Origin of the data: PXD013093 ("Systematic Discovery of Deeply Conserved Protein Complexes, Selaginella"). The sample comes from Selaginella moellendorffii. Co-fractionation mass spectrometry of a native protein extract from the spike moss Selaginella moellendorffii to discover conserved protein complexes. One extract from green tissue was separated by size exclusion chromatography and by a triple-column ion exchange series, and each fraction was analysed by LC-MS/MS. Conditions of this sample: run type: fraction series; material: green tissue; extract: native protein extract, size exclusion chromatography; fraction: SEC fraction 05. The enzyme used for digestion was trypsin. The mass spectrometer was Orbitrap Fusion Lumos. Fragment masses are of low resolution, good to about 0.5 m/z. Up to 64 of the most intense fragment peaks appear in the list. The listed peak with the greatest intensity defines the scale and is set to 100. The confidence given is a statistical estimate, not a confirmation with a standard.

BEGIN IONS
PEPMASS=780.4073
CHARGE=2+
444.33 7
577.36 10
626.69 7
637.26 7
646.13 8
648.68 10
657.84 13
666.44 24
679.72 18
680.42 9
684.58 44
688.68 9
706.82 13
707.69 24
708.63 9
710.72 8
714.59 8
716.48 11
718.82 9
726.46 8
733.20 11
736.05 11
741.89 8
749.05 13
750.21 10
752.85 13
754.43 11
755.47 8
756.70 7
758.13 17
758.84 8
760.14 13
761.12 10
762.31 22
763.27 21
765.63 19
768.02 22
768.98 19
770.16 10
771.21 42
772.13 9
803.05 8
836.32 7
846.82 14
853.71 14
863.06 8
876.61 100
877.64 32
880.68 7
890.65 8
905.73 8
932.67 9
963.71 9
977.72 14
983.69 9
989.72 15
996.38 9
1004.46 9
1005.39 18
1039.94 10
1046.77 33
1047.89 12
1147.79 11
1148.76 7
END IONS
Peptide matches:
1. VAELTGLPVTEAM[Oxidation]GR (prob. 90%)
Modifications: oxidation on M13 | Formula: C66H114N18O23S | Monoisotopic mass: 1558.8025 Da | Error: -1.6 ppm | Share of listed intensity explained: 34% | Cleavages seen: 5 of 14 | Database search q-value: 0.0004 | Measured neutral mass: 1558.800 Da
Labelled peaks:
y6	680.42
y8	876.61
y9	989.72
y10	1046.77
y11	1147.79
b7	684.58
b9	880.68
b10-H2O	963.71
parent-H2O^2+	771.21
y8 13C	877.64
y10 13C	1047.89
y11 13C	1148.76